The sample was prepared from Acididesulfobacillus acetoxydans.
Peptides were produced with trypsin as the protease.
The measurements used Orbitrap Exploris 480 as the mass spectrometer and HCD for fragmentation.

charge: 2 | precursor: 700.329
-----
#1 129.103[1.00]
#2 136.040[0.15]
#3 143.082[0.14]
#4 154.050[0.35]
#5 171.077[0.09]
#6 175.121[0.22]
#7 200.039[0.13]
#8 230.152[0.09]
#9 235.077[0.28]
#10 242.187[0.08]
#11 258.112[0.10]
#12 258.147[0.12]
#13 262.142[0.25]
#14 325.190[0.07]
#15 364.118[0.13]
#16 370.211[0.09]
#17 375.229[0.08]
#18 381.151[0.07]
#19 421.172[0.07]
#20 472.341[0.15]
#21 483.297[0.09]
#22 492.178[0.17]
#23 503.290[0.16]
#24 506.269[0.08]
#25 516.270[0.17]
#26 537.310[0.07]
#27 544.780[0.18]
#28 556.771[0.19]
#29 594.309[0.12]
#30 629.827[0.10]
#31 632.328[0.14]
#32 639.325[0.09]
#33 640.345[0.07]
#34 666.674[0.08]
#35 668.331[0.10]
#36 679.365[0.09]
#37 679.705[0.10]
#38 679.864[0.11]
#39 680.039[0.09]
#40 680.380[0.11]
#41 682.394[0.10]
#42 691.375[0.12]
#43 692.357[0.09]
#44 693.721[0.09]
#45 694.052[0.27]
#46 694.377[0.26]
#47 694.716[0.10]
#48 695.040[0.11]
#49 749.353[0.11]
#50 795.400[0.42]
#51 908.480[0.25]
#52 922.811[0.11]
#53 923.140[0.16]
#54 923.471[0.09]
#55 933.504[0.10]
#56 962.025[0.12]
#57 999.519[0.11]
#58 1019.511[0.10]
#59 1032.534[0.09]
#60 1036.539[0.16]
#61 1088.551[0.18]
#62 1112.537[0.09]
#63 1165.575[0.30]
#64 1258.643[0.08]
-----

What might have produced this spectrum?
#1 SM[Oxidation]EQIYEGAIKD (99%)

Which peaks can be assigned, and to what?
mz,ion
795.400,y7
1165.575,y10
235.077,b2
908.480,y8
262.142,y2
492.178,b4
503.290,y5
1036.539,y9
632.328,y6
364.118,b3
1019.511,y9-NH3
668.331,parent-CH4SO 2+
258.112,EGA internal
171.077,b2-CH4SO
375.229,y3
421.172,YEGA internal

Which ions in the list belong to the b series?
b2, b3 and b4.

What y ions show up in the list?
y2, y3, y5, y6, y7, y8, y9 and y10.

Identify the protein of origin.
CO-methylating acetyl-CoA synthase (DEACI_1304, A0A8S0WGF2), residues 2 to 13.

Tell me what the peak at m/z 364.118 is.
At m/z 364.118 the ion is b3, which denotes the first 3 residues (SME), charge 1+.